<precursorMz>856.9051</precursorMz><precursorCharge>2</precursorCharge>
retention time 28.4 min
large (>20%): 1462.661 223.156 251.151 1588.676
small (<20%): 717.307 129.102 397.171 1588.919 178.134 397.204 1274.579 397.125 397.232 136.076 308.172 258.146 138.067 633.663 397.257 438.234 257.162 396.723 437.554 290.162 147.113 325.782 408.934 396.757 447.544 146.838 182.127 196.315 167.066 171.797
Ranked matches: {"HIGMYDKAEETYQK": "strong"}
Calculated monoisotopic mass: 1711.7876 Da
Mass error: +4.7 ppm
Explained intensity: 67%
Cleavages seen: 6 of 13
Neutral mass: 1711.796 Da
Labelled peaks: y_12 1462.661; a_2 223.156; b_2 251.151; b_6 717.307; y_1-H2O 129.102; y_10 1274.579; imm. Y 136.076; b_3 308.172; y_2-NH3 258.146; y_3 438.234; y_2-H2O 257.162; b_3-H2O 290.162; y_1 147.113

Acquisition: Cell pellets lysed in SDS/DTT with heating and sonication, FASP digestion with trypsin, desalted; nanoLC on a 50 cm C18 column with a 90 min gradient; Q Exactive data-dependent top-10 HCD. The proteins had been digested by trypsin. Acquired on Q Exactive.